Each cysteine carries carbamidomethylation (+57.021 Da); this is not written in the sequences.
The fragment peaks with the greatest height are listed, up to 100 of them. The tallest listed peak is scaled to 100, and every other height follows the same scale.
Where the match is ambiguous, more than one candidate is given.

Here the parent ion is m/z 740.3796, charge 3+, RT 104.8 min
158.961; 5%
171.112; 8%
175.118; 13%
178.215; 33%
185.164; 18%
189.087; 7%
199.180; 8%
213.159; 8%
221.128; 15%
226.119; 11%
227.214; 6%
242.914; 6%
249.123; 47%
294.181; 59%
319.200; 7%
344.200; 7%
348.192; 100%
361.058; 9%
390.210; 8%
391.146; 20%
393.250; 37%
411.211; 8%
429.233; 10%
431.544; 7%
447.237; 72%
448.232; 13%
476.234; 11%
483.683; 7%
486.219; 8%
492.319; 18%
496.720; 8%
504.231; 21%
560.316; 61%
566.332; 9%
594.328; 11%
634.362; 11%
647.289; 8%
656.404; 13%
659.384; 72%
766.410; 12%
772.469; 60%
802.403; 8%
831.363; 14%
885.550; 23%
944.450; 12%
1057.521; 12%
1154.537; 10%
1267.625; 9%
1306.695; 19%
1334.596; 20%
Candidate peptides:
* TSSDLPSPQGSNYLIVLGSQR - 99%
Mods: none | Precursor mass error: -2.7 ppm | Intensity explained: 47% | Cleavages seen: 12 of 20 | Measured neutral mass: 2218.117 Da | Termini: one end was not made by the enzyme | Order not fixed by the main ion series: T1-S2, S3-D4, P6-S7, P8-Q9, G10-Y13, S19-Q20
Peak annotations:
ion	m/z
y6	659.384
y4	447.237
y5	560.316
y7	772.469
y8	885.550
b5	504.231
b4	391.146
b13	1334.596
y12	1306.695
internal-IV-28	185.164
y1	175.118
y14^2	766.410
internal-PQ	226.119
a5	476.234
internal-IV	213.159
b5-18	486.219
internal-LG	171.112
y3	390.210
b2	189.087

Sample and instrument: The origin of the sample is Homo sapiens. RPE pellets freeze/thawed, differential centrifugation to organelle-enriched fraction; surfactant cocktail extraction, precipitation, on-pellet tryptic digestion; nano-LC (65 cm C18, 180 min) Orbitrap Fusion Lumos DDA, HCD, 240k MS1 (IonStar label-free). Sample details: material: retinal pigment epithelium, organelle-enriched fraction; clinical group: early AMD (Minnesota Grading System stage 2). The proteins had been digested by trypsin. The instrument used was Orbitrap Fusion Lumos.